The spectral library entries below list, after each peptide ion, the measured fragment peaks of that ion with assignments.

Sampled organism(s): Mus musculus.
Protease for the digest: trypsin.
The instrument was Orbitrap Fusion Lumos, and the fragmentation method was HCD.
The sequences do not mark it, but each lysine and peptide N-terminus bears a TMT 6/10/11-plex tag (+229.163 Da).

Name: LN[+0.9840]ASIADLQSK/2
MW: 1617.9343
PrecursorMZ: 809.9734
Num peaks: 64
110.071 50
120.080 25
136.075 60
173.149 34
176.159 62
178.241 29
178.247 101
188.159 57
230.169 999 whole tag
230.178 23
248.179 40
300.155 39 internal IAD
315.258 170 a1
329.238 31
343.253 235 b1
360.279 37
376.275 551 y1
386.295 57
430.284 31 a2
458.280 735 b2
463.307 325 y2
501.321 83 a3
529.317 235 b3
539.338 170
547.324 39
550.330 27
573.356 33 y3-H2O
574.337 51 y3-NH3
588.352 121 a4
591.365 248 y3
598.338 111 b4-H2O
616.349 609 b4
652.422 45
656.370 44
701.438 155 a5
704.449 525 y4
709.443 50
711.422 71 b5-H2O
729.433 273 b5
746.449 25
758.376 23
766.463 89
772.434 30
792.479 49
800.470 161 b6
802.451 26 y5-NH3
819.474 189 y5
847.480 28
890.512 274 y6
915.426 29
915.497 917 b7
1000.584 25 a8
1003.602 69 y7
1028.581 132 b8
1045.605 55
1090.630 122 y8
1128.641 25 a9
1156.644 82 b9
1161.667 188 y9
1244.670 24
1271.557 24
1276.689 42 y10
1461.810 28
1571.365 22
How sure: 99%

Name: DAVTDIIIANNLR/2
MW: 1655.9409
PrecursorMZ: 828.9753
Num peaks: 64
110.071 80
120.080 58
146.716 31
146.722 33
146.728 48
146.735 48
146.742 69
146.749 159
146.753 198
146.760 67
146.767 44
146.773 38
146.780 43
146.787 35
158.092 39 y1-NH3
159.091 31
175.118 200 y1
178.242 205
178.249 104
188.159 34
199.179 42 internal II-CO
227.174 32 internal II
229.092 31 internal NN
230.169 237 whole tag
248.179 58
271.175 47 y2-NH3
273.212 121
288.203 37 y2
342.176 35 internal NNL
345.196 477 b1
368.191 42
385.218 55 y3-NH3
388.238 177 a2
402.244 37 y3
413.213 38 internal IANN
416.233 421 b2
422.733 57
443.249 42 internal TDII
487.307 107 a3
499.261 63 y4-NH3
515.301 261 b3
572.323 30
587.325 86 y5
616.348 72 b4
683.384 34 y6-NH3
700.408 87 y6
713.365 59 b5-H2O
731.375 999 b5
800.428 32
813.491 160 y7
816.465 43 a6
819.970 40 prec-H2O 2+
820.465 60 prec-NH3 2+
844.459 652 b6
926.577 515 y8
957.543 458 b7
1041.606 132 y9
1070.628 87 b8
1141.669 63 b9
1142.651 253 y10
1241.719 68 y11
1312.757 154 y12
1402.378 31
1482.188 30
How sure: 99%